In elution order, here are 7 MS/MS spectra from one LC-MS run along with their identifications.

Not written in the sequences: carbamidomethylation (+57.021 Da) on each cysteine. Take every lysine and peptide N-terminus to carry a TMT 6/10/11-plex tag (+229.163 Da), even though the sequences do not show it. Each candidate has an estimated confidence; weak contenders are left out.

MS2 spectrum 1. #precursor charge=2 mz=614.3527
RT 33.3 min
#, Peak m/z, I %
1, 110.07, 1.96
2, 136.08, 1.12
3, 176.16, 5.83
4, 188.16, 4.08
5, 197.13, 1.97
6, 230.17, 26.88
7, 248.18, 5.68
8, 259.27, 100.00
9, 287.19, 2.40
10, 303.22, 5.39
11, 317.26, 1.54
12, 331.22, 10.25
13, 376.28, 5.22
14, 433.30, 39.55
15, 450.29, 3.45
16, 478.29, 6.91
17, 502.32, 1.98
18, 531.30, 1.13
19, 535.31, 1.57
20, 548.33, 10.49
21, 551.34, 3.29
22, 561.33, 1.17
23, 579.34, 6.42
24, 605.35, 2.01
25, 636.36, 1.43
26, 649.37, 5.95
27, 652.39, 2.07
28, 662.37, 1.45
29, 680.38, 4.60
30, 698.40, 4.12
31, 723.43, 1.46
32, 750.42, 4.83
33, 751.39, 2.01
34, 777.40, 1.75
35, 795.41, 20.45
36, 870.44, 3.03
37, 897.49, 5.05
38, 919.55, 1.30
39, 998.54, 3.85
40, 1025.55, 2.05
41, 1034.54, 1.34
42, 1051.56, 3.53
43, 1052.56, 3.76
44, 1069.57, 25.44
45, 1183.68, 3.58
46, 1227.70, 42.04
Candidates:
#1 TFTTN(deam)GK: 99%
Modifications: deamidation on N5
Error: -0.3 ppm
Source protein: Aconitate hydratase A (citB, P09339)
Peak identities: [(376.28, "y1"), (433.30, "y2"), (548.33, "y3"), (649.37, "y4"), (750.42, "y5"), (897.49, "y6"), (331.22, "b1"), (478.29, "b2"), (579.34, "b3"), (680.38, "b4"), (795.41, "b5"), (531.30, "y3-NH3"), (561.33, "b3-H2O"), (662.37, "b4-H2O"), (777.40, "b5-H2O"), (303.22, "a1"), (450.29, "a2"), (551.34, "a3"), (652.39, "a4"), (605.35, "precursor-H2O²⁺"), (1227.70, "precursor"), (230.17, "tag ion")]

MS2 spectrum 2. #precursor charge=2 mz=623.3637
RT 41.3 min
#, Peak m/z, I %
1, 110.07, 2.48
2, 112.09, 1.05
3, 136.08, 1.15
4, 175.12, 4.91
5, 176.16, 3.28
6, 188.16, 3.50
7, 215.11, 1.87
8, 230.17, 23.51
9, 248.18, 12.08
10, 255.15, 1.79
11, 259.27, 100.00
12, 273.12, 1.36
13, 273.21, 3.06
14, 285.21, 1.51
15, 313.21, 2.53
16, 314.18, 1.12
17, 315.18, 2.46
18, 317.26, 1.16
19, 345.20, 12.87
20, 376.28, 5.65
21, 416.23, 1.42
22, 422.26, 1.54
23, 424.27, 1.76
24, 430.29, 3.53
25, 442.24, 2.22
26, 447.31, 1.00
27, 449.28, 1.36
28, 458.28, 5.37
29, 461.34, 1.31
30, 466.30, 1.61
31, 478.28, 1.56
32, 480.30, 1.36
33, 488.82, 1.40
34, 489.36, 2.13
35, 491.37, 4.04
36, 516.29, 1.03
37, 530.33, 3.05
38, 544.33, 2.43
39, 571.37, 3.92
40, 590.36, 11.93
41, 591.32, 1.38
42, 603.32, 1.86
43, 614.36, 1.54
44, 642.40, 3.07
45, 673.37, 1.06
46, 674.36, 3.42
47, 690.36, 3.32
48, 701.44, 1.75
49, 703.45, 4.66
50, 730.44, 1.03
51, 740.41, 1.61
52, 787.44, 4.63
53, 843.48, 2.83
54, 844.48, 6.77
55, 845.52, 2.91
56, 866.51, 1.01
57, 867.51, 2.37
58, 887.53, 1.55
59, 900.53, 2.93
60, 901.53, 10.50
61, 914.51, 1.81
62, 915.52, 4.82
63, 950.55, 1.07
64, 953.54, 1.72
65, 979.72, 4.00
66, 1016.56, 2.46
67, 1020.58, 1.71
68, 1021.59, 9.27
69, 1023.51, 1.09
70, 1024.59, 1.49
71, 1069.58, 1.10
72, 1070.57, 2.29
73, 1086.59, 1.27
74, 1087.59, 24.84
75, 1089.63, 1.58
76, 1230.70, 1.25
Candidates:
#1 DILASGGAVGR selected as M+1: 99%
Modifications: only the fixed ones
Source protein: Endoribonuclease YloC (yloC, O34441)
Peak identities: [(175.12, "y1"), (516.29, "y6"), (603.32, "y7"), (674.36, "y8"), (787.44, "y9"), (900.53, "y10"), (345.20, "b1"), (458.28, "b2"), (571.37, "b3"), (642.40, "b4"), (843.48, "b7"), (914.51, "b8"), (215.11, "y2-NH3"), (314.18, "y3-NH3"), (442.24, "y5-NH3"), (430.29, "a2"), (112.09, "imm. R-NH3"), (230.17, "tag ion"), (844.48, "b7+i"), (901.53, "y10+i"), (915.52, "b8+i")]

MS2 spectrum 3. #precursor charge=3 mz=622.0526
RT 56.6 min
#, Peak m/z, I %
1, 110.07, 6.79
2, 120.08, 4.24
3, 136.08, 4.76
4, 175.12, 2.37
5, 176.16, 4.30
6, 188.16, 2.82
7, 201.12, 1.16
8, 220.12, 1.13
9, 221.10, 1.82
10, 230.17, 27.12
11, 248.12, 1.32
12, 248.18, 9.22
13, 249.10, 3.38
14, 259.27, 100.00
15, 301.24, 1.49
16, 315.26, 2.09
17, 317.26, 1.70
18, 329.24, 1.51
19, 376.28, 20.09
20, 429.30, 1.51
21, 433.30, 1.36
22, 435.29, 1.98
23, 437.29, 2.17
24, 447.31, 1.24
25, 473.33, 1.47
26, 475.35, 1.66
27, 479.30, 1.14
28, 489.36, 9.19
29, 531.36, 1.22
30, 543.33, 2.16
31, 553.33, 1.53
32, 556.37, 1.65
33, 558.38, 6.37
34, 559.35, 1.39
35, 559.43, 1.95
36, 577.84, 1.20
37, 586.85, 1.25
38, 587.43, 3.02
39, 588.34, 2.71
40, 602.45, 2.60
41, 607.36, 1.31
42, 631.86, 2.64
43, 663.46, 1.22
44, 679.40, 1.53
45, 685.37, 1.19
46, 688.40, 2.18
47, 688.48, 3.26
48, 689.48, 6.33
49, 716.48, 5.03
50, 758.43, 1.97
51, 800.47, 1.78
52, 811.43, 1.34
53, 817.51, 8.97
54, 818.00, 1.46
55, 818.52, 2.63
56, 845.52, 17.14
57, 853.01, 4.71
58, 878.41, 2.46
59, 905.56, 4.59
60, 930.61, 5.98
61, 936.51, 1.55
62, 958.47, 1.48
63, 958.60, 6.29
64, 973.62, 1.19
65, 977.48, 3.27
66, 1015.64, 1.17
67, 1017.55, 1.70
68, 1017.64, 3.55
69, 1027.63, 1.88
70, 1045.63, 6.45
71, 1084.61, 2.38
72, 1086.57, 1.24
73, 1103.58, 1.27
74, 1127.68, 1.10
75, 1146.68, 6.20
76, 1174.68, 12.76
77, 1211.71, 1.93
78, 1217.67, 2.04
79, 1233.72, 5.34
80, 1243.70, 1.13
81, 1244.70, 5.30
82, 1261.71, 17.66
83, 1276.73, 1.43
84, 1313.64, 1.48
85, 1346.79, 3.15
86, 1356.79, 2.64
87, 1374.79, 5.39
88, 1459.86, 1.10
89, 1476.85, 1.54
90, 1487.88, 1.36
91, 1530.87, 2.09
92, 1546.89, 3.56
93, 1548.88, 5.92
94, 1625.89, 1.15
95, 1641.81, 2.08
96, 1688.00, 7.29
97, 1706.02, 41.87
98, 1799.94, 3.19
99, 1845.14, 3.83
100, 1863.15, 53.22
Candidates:
#1 KEELSESLLK selected as M+1: 99%
Modifications: only the fixed ones
Source protein: Uncharacterized UDP-glucosyltransferase YojK (yojK, O31853)
Peak identities: [(376.28, "y1"), (489.36, "y2"), (602.45, "y3"), (689.48, "y4"), (818.52, "y5"), (905.56, "y6"), (1276.73, "y9"), (587.43, "b1"), (716.48, "b2"), (845.52, "b3"), (958.60, "b4"), (1045.63, "b5"), (1174.68, "b6"), (1261.71, "b7"), (1374.79, "b8"), (1487.88, "b9"), (1027.63, "b5-H2O"), (1243.70, "b7-H2O"), (1356.79, "b8-H2O"), (559.43, "a1"), (688.48, "a2"), (930.61, "a4"), (1017.64, "a5"), (1146.68, "a6"), (1233.72, "a7"), (1346.79, "a8"), (1863.15, "precursor"), (230.17, "tag ion"), (1244.70, "b7-H2O+i")]

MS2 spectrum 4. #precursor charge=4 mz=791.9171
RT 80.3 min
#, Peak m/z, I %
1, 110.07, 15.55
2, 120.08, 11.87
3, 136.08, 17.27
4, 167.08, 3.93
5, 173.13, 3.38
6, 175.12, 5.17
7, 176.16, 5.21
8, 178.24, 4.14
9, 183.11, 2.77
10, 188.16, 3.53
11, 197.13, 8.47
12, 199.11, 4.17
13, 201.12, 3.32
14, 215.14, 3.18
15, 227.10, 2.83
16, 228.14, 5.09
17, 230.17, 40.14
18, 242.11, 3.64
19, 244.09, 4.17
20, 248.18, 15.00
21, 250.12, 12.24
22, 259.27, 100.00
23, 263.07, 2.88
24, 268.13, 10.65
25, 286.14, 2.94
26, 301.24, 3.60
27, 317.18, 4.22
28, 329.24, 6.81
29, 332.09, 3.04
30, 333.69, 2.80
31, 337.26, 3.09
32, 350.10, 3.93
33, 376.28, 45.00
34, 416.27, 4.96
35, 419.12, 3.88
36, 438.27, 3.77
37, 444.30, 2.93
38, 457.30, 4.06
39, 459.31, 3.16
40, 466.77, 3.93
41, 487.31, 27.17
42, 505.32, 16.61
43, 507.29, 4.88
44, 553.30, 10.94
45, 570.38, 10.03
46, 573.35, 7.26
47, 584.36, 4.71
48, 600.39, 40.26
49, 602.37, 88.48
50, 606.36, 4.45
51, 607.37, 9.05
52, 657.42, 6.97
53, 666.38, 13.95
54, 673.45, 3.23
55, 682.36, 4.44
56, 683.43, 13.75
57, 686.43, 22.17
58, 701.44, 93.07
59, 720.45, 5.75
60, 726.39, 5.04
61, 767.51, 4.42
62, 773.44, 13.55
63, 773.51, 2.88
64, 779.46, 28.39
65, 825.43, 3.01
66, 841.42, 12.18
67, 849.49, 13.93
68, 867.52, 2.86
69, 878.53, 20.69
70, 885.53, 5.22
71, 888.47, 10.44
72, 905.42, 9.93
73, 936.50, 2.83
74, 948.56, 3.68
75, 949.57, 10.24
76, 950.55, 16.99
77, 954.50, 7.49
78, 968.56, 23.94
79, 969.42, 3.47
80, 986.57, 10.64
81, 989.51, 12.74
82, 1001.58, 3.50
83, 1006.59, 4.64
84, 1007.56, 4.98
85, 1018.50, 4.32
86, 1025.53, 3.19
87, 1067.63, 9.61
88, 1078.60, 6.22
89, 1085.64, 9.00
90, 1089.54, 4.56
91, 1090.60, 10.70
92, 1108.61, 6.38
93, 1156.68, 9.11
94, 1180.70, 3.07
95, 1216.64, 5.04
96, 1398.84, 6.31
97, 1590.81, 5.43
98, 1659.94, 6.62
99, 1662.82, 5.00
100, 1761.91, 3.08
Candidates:
#1 VSALTPSTVASDM(ox)SIELNLTDGNPEK selected as M+1: 99%
Modifications: oxidation on M13
Source protein: Uncharacterized oxidoreductase YoxD (yoxD, P14802)
Peak identities: [(376.28, "y1"), (505.32, "y2"), (602.37, "y3"), (773.44, "y5"), (888.47, "y6"), (989.51, "y7"), (1216.64, "y9"), (1089.54, "y18²⁺"), (329.24, "b1"), (416.27, "b2"), (487.31, "b3"), (600.39, "b4"), (701.44, "b5"), (885.53, "b7"), (986.57, "b8"), (1085.64, "b9"), (1156.68, "b10"), (584.36, "y3-H2O"), (683.43, "b5-H2O"), (867.52, "b7-H2O"), (968.56, "b8-H2O"), (1067.63, "b9-H2O"), (301.24, "a1"), (459.31, "a3"), (673.45, "a5"), (173.13, "int TV-CO"), (183.11, "int TV-H2O"), (197.13, "int LT-H2O"), (199.11, "int TP"), (201.12, "int TV"), (215.14, "int LT"), (227.10, "int PE"), (228.14, "int LN"), (263.07, "int DM(ox)"), (268.13, "int TPS-H2O"), (286.14, "int TPS"), (332.09, "int SDM(ox)-H2O"), (350.10, "int SDM(ox)"), (230.17, "tag ion")]

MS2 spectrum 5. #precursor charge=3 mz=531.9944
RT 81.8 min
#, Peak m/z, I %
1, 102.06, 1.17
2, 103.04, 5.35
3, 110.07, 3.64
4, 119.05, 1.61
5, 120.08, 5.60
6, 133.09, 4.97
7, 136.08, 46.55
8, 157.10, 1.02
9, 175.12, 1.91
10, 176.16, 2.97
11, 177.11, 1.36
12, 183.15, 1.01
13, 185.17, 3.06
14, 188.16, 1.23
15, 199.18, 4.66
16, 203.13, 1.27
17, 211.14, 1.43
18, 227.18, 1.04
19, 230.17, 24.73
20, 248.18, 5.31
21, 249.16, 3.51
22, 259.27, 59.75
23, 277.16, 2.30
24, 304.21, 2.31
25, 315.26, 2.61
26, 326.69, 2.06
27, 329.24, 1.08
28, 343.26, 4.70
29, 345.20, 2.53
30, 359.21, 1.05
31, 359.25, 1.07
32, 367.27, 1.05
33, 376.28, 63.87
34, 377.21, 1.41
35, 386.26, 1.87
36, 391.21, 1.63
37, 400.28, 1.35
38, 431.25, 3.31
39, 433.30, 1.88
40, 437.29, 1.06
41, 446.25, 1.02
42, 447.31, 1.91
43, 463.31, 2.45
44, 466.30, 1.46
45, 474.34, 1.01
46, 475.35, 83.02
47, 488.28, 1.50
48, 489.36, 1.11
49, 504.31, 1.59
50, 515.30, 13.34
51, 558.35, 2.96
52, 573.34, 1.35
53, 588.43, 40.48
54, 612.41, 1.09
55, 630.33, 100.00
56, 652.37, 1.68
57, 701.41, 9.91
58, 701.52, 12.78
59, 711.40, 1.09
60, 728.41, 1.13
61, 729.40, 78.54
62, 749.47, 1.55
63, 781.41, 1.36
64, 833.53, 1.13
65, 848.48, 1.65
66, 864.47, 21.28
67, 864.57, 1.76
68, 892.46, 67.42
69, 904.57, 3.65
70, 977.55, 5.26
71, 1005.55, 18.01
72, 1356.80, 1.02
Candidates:
#1 IGDDVYLIVK selected as M+1: 99%
Modifications: only the fixed ones
Source protein: Uncharacterized protein YpzH (ypzH, C0H445)
Peak identities: [(376.28, "y1"), (475.35, "y2"), (588.43, "y3"), (701.52, "y4"), (864.57, "y5"), (343.26, "b1"), (400.28, "b2"), (515.30, "b3"), (630.33, "b4"), (729.40, "b5"), (892.46, "b6"), (1005.55, "b7"), (359.25, "y1-NH3"), (315.26, "a1"), (701.41, "a5"), (864.47, "a6"), (977.55, "a7"), (199.18, "int LI-CO"), (227.18, "int LI"), (249.16, "int YL-CO"), (277.16, "int YL"), (136.08, "imm. Y"), (230.17, "tag ion")]

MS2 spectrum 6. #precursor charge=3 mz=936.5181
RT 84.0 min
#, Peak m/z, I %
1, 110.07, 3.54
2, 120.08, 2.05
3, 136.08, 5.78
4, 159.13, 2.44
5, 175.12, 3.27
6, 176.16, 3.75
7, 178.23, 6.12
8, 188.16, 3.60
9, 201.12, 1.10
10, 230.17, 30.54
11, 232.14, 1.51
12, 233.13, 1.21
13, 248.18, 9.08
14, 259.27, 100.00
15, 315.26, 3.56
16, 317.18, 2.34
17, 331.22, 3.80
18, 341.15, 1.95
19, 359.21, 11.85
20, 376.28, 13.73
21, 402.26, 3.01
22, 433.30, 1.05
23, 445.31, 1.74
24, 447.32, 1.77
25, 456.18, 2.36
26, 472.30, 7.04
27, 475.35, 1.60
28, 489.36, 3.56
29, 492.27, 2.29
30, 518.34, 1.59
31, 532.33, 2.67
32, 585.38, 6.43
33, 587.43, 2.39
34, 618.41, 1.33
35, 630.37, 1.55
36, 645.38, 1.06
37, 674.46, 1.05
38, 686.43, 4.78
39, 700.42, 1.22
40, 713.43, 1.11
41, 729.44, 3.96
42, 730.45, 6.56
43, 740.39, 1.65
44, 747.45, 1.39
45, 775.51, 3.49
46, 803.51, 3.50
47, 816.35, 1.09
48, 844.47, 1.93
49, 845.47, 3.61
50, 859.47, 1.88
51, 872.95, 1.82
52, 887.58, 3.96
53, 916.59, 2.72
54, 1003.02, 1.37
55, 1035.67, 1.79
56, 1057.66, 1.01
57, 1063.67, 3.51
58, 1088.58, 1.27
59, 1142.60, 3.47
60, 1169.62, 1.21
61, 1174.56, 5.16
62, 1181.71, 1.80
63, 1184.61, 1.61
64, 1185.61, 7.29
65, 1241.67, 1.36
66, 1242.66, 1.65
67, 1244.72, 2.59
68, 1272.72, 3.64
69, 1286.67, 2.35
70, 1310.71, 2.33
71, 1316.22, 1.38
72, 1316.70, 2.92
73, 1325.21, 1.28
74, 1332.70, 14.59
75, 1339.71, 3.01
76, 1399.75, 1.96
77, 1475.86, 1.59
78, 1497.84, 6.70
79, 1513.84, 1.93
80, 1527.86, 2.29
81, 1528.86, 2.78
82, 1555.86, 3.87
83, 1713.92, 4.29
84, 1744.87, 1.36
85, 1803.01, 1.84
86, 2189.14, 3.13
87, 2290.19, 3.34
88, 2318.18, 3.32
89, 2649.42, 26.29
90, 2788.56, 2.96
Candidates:
#1 KSELFPLSDYGLTEEEIK with a sodium ion in place of a proton (+21.982 Da); the site is not settled: 90%
Source protein: 2-oxoglutarate dehydrogenase E1 component (odhA, P23129)
Peak identities: [(376.28, "y1"), (489.36, "y2"), (618.41, "y3"), (747.45, "y4"), (1310.71, "y9"), (872.95, "y13²⁺"), (1003.02, "y15²⁺"), (587.43, "b1"), (674.46, "b2"), (803.51, "b3"), (402.26, "b3²⁺"), (916.59, "b4"), (1063.67, "b5"), (532.33, "b5²⁺"), (1497.84, "b9"), (859.47, "b11²⁺"), (729.44, "y4-H2O"), (775.51, "a3"), (1035.67, "a5"), (120.08, "imm. F"), (136.08, "imm. Y"), (230.17, "tag ion")]

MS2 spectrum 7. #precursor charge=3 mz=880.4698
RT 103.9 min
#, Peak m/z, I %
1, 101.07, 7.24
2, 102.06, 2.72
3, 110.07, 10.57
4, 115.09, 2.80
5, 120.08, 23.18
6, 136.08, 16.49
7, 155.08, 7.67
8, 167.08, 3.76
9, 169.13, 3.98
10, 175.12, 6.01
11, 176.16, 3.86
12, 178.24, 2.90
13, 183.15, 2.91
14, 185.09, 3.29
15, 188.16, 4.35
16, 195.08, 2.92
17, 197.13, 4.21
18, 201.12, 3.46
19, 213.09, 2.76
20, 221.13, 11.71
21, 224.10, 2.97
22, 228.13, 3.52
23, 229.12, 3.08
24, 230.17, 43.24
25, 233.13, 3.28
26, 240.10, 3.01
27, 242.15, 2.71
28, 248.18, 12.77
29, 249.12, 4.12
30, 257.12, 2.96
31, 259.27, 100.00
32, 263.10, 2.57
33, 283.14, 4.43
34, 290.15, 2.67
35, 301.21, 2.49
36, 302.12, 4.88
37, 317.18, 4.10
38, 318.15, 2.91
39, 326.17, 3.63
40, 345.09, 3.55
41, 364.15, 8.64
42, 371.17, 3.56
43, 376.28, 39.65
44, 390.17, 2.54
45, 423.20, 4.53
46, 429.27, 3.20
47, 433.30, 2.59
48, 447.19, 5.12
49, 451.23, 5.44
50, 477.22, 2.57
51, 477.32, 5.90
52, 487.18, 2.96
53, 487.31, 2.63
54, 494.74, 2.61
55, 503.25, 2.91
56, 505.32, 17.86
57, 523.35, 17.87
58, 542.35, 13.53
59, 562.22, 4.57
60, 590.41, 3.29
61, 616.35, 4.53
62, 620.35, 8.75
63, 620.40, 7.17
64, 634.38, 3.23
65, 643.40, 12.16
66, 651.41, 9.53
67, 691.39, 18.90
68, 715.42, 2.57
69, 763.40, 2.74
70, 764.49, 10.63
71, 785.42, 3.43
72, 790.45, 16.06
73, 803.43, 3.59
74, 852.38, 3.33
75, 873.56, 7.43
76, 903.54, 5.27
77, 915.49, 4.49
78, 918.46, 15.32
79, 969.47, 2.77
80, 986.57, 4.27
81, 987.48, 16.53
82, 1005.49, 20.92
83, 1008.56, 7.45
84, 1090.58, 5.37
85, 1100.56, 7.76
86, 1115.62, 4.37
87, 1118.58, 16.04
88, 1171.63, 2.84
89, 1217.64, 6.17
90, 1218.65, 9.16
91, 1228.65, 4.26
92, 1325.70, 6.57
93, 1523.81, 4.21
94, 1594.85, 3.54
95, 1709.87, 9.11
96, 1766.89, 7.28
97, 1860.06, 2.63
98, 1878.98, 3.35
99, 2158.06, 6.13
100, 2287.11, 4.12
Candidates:
#1 AAGLTCDSLVQLEM(ox)IVADEK selected as M+2: 98%
Modifications: oxidation on M14
Source protein: Uncharacterized FAD-linked oxidoreductase YgaK (ygaK, Q796Y5)
Peak identities: [(376.28, "y1"), (505.32, "y2"), (620.35, "y3"), (691.39, "y4"), (790.45, "y5"), (903.54, "y6"), (301.21, "b1"), (429.27, "b3"), (542.35, "b4"), (643.40, "b5"), (803.43, "b6"), (918.46, "b7"), (1005.49, "b8"), (1118.58, "b9"), (1217.64, "b10"), (487.31, "y2-H2O"), (986.57, "y7-CH4SO"), (1115.62, "y8-CH4SO"), (785.42, "b6-H2O"), (987.48, "b8-H2O"), (1100.56, "b9-H2O"), (1090.58, "a9"), (242.15, "int AGL"), (390.17, "int LEM(ox)"), (101.07, "imm. Q"), (102.06, "imm. E"), (230.17, "tag ion"), (1218.65, "b10+i")]

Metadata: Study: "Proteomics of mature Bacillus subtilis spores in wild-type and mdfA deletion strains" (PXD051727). organism=Bacillus subtilis PY79. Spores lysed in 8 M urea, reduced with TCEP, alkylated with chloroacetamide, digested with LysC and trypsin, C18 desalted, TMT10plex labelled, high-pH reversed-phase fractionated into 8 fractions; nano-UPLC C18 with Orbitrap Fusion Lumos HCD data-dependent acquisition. Sample details: strain: PY79; material: mature spores; extract: high pH reversed-phase peptide fraction; fraction: 4. Digestion enzyme: trypsin.